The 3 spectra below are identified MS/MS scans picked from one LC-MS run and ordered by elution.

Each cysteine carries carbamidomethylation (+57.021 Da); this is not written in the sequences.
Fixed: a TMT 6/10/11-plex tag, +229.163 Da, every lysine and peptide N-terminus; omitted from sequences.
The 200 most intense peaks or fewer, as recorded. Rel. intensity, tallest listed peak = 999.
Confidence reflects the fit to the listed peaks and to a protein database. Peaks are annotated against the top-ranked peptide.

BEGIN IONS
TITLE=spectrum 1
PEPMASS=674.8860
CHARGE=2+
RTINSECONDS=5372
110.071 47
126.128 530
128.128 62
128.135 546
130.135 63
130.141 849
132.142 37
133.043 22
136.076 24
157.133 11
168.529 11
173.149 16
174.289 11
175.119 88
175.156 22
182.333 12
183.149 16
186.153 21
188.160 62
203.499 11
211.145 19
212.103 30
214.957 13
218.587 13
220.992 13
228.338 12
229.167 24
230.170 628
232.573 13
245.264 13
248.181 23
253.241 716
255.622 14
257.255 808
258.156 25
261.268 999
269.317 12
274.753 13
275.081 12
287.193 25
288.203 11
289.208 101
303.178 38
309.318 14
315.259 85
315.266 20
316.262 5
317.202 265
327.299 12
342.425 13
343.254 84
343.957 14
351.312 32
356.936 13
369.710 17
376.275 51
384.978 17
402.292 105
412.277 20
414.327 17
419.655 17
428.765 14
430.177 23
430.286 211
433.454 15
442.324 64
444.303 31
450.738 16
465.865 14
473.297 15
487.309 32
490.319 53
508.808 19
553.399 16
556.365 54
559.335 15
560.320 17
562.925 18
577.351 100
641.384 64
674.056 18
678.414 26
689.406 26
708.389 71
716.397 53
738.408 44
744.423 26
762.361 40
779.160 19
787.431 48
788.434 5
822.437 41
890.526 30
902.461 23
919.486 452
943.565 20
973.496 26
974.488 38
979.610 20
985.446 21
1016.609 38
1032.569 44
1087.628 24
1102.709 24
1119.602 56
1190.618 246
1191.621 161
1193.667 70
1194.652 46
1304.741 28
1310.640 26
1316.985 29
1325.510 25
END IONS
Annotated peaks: y1 = 376.275, y2 = 490.319, y3 = 577.351, y4 = 708.389, y5 = 822.437, y6 = 919.486, y7 = 1032.569, b1 = 317.202, b2 = 430.286, b4 = 641.384, b7 = 973.496, y2-17 = 473.297, y3-18 = 559.335, y3-17 = 560.320, y6-17 = 902.461, b2-18 = 412.277, a1 = 289.208, a2 = 402.292, internal-PNMS = 430.177, intact tag = 230.170, reporter = 126.128, reporter = 128.128, reporter = 128.135, reporter = 130.135, reporter = 130.141
Sequences that fit:
  SLPNMSNK (confident, 99%)
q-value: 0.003 | Stretches of unproven order: none

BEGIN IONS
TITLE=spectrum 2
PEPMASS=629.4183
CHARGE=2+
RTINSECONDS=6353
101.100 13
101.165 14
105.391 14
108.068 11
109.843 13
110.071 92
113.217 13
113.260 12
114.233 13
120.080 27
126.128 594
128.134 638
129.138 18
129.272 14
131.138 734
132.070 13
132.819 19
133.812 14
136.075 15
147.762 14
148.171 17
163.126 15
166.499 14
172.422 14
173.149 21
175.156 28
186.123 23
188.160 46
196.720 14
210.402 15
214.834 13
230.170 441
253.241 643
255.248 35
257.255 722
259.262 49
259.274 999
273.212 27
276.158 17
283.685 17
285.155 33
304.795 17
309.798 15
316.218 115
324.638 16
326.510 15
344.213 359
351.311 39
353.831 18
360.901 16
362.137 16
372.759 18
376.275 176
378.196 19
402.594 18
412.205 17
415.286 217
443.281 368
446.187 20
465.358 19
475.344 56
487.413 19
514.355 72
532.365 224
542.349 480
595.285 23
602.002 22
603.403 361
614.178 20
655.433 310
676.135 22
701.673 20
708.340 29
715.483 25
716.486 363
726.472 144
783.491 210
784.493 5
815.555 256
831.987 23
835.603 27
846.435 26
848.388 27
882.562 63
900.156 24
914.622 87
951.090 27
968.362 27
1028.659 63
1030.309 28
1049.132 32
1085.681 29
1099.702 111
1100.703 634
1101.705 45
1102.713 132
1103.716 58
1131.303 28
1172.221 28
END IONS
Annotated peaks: y1 = 376.275, y2 = 475.344, y3 = 532.365, y4 = 603.403, y5 = 716.486, y6 = 815.555, y7 = 914.622, b1 = 344.213, b2 = 443.281, b3 = 542.349, b4 = 655.433, b5 = 726.472, b6 = 783.491, b7 = 882.562, a1 = 316.218, a2 = 415.286, a3 = 514.355, intact tag = 230.170, reporter = 126.128, reporter = 128.134, reporter = 129.138, reporter = 131.138, b6 iso1 = 784.493
Sequences that fit:
  NVVLAGVK (confident, 99%)
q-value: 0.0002 | Stretches of unproven order: none

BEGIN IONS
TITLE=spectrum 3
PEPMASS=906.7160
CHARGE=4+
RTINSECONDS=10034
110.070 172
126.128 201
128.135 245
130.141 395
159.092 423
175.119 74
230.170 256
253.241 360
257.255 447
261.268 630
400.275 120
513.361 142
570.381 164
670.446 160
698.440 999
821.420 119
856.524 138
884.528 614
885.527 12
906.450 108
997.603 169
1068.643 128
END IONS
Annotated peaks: y5 = 821.420, b2 = 400.275, b3 = 513.361, b4 = 570.381, b5 = 698.440, b6 = 884.528, b7 = 997.603, b8 = 1068.643, a5 = 670.446, a6 = 856.524, immonium W = 159.092, intact tag = 230.170, reporter = 126.128, reporter = 128.135, reporter = 130.141, b6 iso1 = 885.527
Sequences that fit:
  GILGQWIAPPDMEKEMNDRYPGCMK (probable, 90%)
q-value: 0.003 | Stretches of unproven order: G1-I2, P9-Y20, P21-K25

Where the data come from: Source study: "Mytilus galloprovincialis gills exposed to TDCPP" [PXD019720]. Sample organism: Mytilus galloprovincialis. Sample details: run type: fraction series; material: gills; mixed conditions: control, solvent control (acetone) and TDCPP 10 µg/L at 7 and 28 days; extract: high pH reversed-phase peptide fraction; fraction: fraction 7. Enzyme: trypsin. Spectra were acquired on LTQ Orbitrap Elite.